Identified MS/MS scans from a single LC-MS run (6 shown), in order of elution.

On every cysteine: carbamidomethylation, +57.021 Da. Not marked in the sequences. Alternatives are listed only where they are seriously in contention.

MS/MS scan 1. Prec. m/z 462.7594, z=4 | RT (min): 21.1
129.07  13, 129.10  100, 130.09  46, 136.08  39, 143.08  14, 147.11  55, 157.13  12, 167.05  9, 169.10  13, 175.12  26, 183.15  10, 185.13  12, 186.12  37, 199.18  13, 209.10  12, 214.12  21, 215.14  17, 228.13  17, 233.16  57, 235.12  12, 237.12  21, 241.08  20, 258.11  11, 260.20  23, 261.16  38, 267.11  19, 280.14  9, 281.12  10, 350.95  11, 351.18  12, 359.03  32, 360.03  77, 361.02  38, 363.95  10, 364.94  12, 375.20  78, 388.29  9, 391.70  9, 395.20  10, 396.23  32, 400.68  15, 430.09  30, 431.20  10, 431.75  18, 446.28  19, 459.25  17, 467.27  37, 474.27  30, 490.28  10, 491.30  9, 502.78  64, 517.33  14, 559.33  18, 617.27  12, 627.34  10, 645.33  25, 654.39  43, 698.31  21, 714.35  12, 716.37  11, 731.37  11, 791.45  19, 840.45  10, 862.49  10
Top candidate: FLNVQELAAAHHEKLK (high, 99%)
Modified residues: none | Calculated monoisotopic mass: 1847.0054 Da | Protein: Spectrin alpha chain, erythrocytic 1 (SPTA1, P02549) | Residues: 1695-1710 | Neutral mass: 1847.008 Da | Order taken from the database: F1-L2, Q5-E6
Marked peaks: 129.10 -> y1-H2O, 375.20 -> b3, 502.78 -> y9^2, 233.16 -> a2, 147.11 -> y1, 130.09 -> y1-NH3, 654.39 -> y5, 261.16 -> b2, 186.12 -> internal-NV-CO, 467.27 -> y8^2, 396.23 -> y6^2, 474.27 -> b4, 260.20 -> y2, 214.12 -> internal-NV, 446.28 -> a4, 267.11 -> internal-HE, 791.45 -> y6, 559.33 -> y10^2, 431.75 -> y7^2, 228.13 -> internal-LN, 517.33 -> y4, 143.08 -> internal-AA, 209.10 -> internal-AH, 351.18 -> internal-AAAH, 714.35 -> b6-NH3, 157.13 -> internal-LA-CO, 185.13 -> internal-LA, 731.37 -> b6, 258.11 -> internal-QE, 395.20 -> internal-HEK, 862.49 -> y7, 280.14 -> internal-AAH, 388.29 -> y3

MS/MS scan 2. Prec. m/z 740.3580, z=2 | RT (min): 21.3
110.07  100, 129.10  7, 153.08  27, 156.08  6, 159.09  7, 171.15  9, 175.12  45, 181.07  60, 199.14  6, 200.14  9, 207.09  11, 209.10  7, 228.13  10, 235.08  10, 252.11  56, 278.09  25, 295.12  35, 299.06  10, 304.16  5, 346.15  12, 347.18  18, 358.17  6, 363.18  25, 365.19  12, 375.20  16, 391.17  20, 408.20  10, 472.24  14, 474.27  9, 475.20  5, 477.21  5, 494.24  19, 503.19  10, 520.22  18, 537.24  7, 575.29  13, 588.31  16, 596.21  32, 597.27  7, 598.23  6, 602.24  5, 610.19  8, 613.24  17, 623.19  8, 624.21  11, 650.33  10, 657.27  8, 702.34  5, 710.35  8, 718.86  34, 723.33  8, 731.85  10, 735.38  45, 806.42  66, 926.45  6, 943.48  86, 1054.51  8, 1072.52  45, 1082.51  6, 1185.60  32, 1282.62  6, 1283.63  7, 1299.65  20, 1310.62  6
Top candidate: [Carbamyl]-HNLEHAFNVAER (high, 99%)
Modified residues: carbamylation on the N-terminus | Calculated monoisotopic mass: 1478.7015 Da | Protein: Spectrin beta chain, erythrocytic (SPTB, P11277) | Residues: 232-243 | Neutral mass: 1478.701 Da | Order taken from the database: none
Marked peaks: 110.07 -> imm(H), 943.48 -> y8, 806.42 -> y7, 181.07 -> b1, 1072.52 -> y9, 735.38 -> y6, 175.12 -> y1, 295.12 -> b2, 1185.60 -> y10, 153.08 -> a1, 278.09 -> b2-NH3, 391.17 -> b3-NH3, 1299.65 -> y11, 494.24 -> internal-NLEH, 520.22 -> b4-NH3, 375.20 -> y3, 588.31 -> y5, 472.24 -> y8^2, 650.33 -> y11^2, 731.85 -> parent-NH3^2, 228.13 -> internal-NL, 408.20 -> b3, 200.14 -> internal-NL-CO, 474.27 -> y4, 1054.51 -> y9-H2O, 657.27 -> b5-NH3, 537.24 -> b4, 209.10 -> internal-HA, 926.45 -> y8-NH3, 358.17 -> y3-NH3, 1282.62 -> y11-NH3, 304.16 -> y2

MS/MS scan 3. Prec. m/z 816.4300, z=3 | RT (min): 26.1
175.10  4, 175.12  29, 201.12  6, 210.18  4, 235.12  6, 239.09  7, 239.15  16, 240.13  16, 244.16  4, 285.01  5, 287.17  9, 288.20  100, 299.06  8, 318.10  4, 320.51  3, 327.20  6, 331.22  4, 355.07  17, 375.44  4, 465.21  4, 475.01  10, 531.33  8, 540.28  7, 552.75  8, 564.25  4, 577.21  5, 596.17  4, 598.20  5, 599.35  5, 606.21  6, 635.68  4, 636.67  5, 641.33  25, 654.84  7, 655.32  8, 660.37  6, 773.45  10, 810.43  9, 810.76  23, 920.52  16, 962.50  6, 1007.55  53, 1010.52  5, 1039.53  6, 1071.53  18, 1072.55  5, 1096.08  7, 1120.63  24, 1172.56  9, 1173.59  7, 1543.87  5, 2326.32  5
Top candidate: QKLGPHAGDVEGHLSFLEKDLR selected as M+1 (fairly high, 85%) or another sequence or form (very low, 15%)
Modified residues: none | Calculated monoisotopic mass: 2445.2765 Da | Protein: Apolipoprotein A-IV (APOA4, P06727) | Residues: 327-348 | Neutral mass: 2446.268 Da (M+1 peak) | Order taken from the database: Q1-G4, P5-H13, K19-D20
Marked peaks: 288.20 -> y2, 1007.55 -> y8, 175.12 -> y1, 1120.63 -> y9, 810.76 -> parent-NH3^3 isotope, 1071.53 -> b20-NH3^2, 239.15 -> b2-H2O, 240.13 -> b2-NH3, 920.52 -> y7, 773.45 -> y6, 810.43 -> parent-NH3^3, 1172.56 -> b12-NH3, 655.32 -> b13-NH3^2, 531.33 -> y4, 235.12 -> internal-PH, 660.37 -> y5, 201.12 -> internal-LS, 1010.52 -> y18^2

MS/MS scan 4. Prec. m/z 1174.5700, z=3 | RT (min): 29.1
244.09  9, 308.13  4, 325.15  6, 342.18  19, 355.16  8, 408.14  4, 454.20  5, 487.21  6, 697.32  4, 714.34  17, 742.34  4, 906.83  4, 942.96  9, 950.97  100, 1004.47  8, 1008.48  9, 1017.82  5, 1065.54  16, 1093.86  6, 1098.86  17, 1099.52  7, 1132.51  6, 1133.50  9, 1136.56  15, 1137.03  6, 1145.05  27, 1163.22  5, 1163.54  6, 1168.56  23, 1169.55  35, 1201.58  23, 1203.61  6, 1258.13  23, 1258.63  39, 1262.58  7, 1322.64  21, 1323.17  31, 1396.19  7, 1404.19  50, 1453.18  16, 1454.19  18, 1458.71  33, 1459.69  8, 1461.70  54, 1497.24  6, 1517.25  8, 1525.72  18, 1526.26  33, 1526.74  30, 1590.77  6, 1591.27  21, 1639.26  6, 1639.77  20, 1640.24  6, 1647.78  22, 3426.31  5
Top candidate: NLNEKDYELLCLDGTRKPVEEYANCHLAR selected as M+1 (fairly high, 90%)
Modified residues: only the fixed ones | Calculated monoisotopic mass: 3519.6875 Da | Protein: Serotransferrin (TF, P02787) | Residues: 572-600 | Neutral mass: 3520.688 Da (M+1 peak) | Order taken from the database: N1-N3, C11-L12, G14-K17, P18-V19, Y22-R29
Marked peaks: 950.97 -> y16^2, 1461.70 -> y24^2, 1404.19 -> y23^2, 1258.63 -> y21^2 isotope, 1458.71 -> y12, 1145.05 -> y19^2, 1258.13 -> y21^2, 1201.58 -> y20^2, 1168.56 -> parent-NH3^3, 1322.64 -> y22^2, 342.18 -> b3, 1525.72 -> y25^2, 714.34 -> b6, 1453.18 -> y24-NH3^2, 1136.56 -> y19-NH3^2, 1008.48 -> y17^2, 1133.50 -> y9, 244.09 -> internal-NE, 1004.47 -> y8, 1517.25 -> y25-NH3^2, 1262.58 -> y10, 487.21 -> internal-NEKD, 325.15 -> b3-NH3, 454.20 -> b4-NH3, 697.32 -> b6-NH3

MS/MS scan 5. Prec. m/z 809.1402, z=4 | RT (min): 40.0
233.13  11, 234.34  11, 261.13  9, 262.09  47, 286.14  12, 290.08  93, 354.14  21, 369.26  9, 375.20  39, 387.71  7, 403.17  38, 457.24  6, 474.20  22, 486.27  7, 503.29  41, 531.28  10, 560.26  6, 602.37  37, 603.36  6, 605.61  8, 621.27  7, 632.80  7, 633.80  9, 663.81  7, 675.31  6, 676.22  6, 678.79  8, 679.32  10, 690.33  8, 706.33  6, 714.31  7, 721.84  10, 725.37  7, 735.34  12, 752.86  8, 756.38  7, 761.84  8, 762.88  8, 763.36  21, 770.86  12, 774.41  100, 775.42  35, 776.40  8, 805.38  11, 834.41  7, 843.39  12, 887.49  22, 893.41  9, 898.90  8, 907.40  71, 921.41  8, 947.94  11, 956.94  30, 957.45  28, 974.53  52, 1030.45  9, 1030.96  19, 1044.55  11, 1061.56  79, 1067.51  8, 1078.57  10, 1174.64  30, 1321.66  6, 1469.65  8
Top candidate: CELAFLHTSHCLASGEVM[Oxidation]ISSLGDVKGNGK (high, 99%)
Modified residues: oxidation on M18 | Calculated monoisotopic mass: 3232.5315 Da | Protein: Methanethiol oxidase (SELENBP1, Q13228) | Residues: 131-160 | Neutral mass: 3232.532 Da | Order taken from the database: C1-E2, L6-C11, S14-E16, G23-D24, G27-K30
Marked peaks: 774.41 -> y8, 290.08 -> b2, 1061.56 -> y11, 907.40 -> b16^2, 974.53 -> y10, 262.09 -> a2, 503.29 -> y5, 375.20 -> y4, 403.17 -> b3, 602.37 -> y6, 956.94 -> b17^2, 1174.64 -> y12, 887.49 -> y9, 474.20 -> b4, 735.34 -> b12^2, 286.14 -> internal-GEV, 770.86 -> b13^2, 233.13 -> internal-M[Oxidation]I-CO, 1044.55 -> y11-NH3, 805.38 -> b14-H2O^2, 947.94 -> b17-H2O^2, 531.28 -> y11^2, 1030.45 -> b18^2, 261.13 -> internal-M[Oxidation]I, 678.79 -> b11^2, 1469.65 -> b12, 761.84 -> b13-H2O^2, 387.71 -> y8^2, 621.27 -> b5, 486.27 -> y5-NH3, 1321.66 -> y13

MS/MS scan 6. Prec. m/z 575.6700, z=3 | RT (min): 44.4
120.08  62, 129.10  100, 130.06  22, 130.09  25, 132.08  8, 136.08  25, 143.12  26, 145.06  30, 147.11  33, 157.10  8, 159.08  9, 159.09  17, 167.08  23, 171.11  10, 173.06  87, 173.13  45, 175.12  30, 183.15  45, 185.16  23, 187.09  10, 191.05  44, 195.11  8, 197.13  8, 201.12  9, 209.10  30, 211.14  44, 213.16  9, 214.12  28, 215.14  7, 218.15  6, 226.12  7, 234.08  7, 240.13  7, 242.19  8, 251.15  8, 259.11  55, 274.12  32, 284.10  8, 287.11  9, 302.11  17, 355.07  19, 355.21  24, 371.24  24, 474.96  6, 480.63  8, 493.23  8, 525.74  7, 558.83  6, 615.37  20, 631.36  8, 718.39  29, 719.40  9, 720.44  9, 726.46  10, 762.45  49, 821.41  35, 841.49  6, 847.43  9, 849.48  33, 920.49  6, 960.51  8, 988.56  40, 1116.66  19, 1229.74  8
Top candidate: [Carbamyl]-EIPIIKFDLNKPVR (fairly high, 90%)
Modified residues: carbamylation on the N-terminus | Calculated monoisotopic mass: 1723.9985 Da | Protein: Rabankyrin-5 (ANKFY1, Q9P2R3) | Residues: 1141-1154 | Neutral mass: 1723.988 Da | Order taken from the database: P3-I4, L9-K11, P12-V13
Marked peaks: 173.06 -> b1, 120.08 -> imm(F), 988.56 -> y8, 175.12 -> y1, 145.06 -> a1, 371.24 -> y3, 615.37 -> y10^2, 1116.66 -> y9, 726.46 -> y6, 720.44 -> y12^2, 1229.74 -> y10, 480.63 -> y12^3, 841.49 -> y7, 558.83 -> y9^2

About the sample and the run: In terms of species, the sample is from Homo sapiens. Conditions of this sample: material: lung tissue; clinical group: adjacent non-tumor lung; method: label-free LC-MS/MS, Q Exactive, basic reversed-phase fractionation; fraction: bRPLC fraction 11. Digested with trypsin. These are HCD spectra.